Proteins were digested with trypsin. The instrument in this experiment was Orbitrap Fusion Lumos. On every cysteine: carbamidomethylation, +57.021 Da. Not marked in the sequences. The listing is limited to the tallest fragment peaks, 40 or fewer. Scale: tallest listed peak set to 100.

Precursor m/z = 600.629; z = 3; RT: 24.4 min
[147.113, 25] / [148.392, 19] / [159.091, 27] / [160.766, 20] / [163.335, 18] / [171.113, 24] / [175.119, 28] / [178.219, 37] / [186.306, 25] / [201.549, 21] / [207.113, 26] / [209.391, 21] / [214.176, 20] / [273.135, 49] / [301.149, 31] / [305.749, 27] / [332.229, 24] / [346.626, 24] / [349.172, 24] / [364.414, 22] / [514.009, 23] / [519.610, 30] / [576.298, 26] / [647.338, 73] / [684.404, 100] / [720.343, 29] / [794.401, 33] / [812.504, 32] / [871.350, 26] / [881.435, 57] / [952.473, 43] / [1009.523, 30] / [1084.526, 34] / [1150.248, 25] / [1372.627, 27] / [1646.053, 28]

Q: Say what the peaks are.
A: 147.113 y1, 332.229 y3, 576.298 y5, 647.338 y6, 794.401 y7, 881.435 y8, 952.473 y9, 720.343 b5, 301.149 DGK internal, 159.091 immonium W

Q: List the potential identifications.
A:
- KNWQYQASFAEDGKK (prob. 99%)

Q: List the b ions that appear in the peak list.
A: b5.

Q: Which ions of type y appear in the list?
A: y1, y3, y5, y6, y7, y8 and y9.

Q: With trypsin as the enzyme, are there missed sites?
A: 2 missed, following K1 and K14.